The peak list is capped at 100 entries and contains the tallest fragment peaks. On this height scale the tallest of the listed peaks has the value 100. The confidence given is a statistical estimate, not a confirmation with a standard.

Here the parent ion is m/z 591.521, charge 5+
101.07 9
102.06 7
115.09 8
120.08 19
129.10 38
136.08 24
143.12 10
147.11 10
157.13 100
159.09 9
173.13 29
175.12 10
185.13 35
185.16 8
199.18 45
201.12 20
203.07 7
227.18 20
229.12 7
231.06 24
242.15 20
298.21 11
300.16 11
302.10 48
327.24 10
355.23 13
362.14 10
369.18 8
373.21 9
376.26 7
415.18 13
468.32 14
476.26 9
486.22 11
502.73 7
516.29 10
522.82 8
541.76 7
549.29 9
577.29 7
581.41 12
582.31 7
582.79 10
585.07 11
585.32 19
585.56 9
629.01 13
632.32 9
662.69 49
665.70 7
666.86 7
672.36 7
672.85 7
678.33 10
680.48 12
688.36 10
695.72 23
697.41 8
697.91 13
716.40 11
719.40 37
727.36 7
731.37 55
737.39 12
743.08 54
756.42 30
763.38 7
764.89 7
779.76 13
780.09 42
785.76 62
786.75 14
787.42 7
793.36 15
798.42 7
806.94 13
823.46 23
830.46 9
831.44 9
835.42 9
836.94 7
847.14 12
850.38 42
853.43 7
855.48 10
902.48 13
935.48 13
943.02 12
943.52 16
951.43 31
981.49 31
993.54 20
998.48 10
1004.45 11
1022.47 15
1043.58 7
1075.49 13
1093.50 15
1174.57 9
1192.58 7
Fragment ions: y1 175.12, y7 831.44, y8 902.48, y14^2+ 756.42, y15^2+ 806.94, y18^2+ 943.02, y18^3+ 629.01, y19^2+ 993.54, y19^3+ 662.69, y20^3+ 695.72, y21^3+ 719.40, y22^3+ 743.08, y23^3+ 785.76, y24^3+ 823.46, y25^3+ 847.14, b2 185.13, b3 300.16, b4 415.18, b5 486.22, b7 727.36, y15-17^2+ 798.42, a2 157.13, AAV internal 242.15, DDA internal 302.10, PAEA internal 369.18, imm Q 101.07, imm E 102.06, y18^2+ isotope 943.52
Peptide matches:
1) ALDDAIQAAVTGSKTPAEALKAAQKEAER	99%
Molecular formula: C125H213N37O45; Calculated monoisotopic mass: 2952.5516 Da; Explained intensity: 40%; Bond coverage: 15 of 28; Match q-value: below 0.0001; Source protein: ABC transporter, periplasmic substrate-binding protein (DVU_3162, Q725I7); Position in protein: 396-424; Species: Nitratidesulfovibrio vulgaris; Neutral mass: 2952.569 Da; Order not fixed by the main ion series: A1-L2, G12-K14, P16-K21, A23-E28
Looks chimeric with: LIAIGIVAATGDETATEK, 3+, precursor 591.66. Ions: y1 147.11, b2 227.18, b3 298.21, b5 468.32, y5 549.29, b6 581.41, y6 678.33, b7 680.48, y7 793.36, y8 850.38, y9 951.43, y10 1022.47, y11 1093.50

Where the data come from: Species in the dataset: Nitratidesulfovibrio vulgaris str. Hildenborough and Methanococcus maripaludis S2. Experimental condition: material: whole cells; medium: CCMA medium, anaerobic, 37 °C; time: stationary phase. Enzyme used for proteolysis: trypsin. These are HCD spectra acquired on Orbitrap Exploris 480.